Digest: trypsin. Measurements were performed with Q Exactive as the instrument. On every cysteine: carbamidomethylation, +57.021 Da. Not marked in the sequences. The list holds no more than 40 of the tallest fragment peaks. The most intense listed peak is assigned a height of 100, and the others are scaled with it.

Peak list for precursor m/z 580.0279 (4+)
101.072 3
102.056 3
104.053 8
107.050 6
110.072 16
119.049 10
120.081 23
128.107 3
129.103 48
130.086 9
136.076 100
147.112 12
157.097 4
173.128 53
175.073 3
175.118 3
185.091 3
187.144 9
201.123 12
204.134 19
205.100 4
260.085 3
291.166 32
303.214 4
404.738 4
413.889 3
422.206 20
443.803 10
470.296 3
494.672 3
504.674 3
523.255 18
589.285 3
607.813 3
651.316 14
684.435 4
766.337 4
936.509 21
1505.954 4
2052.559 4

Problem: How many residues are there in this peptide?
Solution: Its length is 21 residues.

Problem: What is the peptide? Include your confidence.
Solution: SIKEIVHEMFSYSDGATMSGK (0.99)

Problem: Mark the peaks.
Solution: 147.112 = y1; 204.134 = y2; 291.166 = y3; 422.206 = y4; 523.255 = y5; 651.316 = y7; 766.337 = y8; 201.123 = b2; 936.509 = b8; 607.813 = b10++; 129.103 = y1-H2O; 130.086 = y1-NH3; 173.128 = a2; 260.085 = internal SDG; 470.296 = internal KEIV; 102.056 = immonium E; 104.053 = immonium M; 110.072 = immonium H; 120.081 = immonium F; 136.076 = immonium Y

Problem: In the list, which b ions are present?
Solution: b2, b8 and b10.

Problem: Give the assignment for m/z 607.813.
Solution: m/z 607.813 corresponds to b10++, i.e. the first 10 residues (SIKEIVHEMF), charge 2+.

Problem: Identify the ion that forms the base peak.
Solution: m/z 136.076 = immonium Y; the immonium ion of tyrosine.